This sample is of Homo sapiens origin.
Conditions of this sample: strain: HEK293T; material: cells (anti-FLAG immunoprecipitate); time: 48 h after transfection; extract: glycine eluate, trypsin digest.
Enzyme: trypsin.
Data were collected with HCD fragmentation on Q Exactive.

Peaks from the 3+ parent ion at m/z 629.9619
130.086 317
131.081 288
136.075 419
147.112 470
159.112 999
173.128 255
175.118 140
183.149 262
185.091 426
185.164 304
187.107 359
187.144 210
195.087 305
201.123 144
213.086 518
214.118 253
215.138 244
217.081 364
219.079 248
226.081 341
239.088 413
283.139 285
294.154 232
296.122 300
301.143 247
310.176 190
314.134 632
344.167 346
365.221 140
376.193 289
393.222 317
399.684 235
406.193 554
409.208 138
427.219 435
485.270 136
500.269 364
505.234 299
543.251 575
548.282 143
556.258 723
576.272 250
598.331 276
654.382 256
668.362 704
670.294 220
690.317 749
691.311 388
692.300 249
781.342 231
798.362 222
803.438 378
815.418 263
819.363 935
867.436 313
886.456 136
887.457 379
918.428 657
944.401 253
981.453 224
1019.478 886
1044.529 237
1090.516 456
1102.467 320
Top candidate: PDTLENQATVEFHSGDK - firm
Chemical formula: C80H122N22O31
Calculated mass: 1886.8646 Da
Error: -0.4 ppm
Backbone bonds with an ion: 13 of 16
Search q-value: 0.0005
Observed mass: 1886.864 Da
Specificity: one end was not made by the enzyme
Matched peaks:
  147.112 y1
  406.193 y4
  543.251 y5
  690.317 y6
  819.363 y7
  918.428 y8
  1019.478 y9
  1090.516 y10
  213.086 b2
  314.134 b3
  427.219 b4
  556.258 b5
  670.294 b6
  798.362 b7
  130.086 y1-17
  195.087 y4-17^2+
  296.122 b3-18
  409.208 b4-18
  781.342 b7-17
  185.091 a2
  173.128 int. TV-28
  187.144 int. TL-28
  201.123 int. TV
  215.138 int. TL
  217.081 int. DT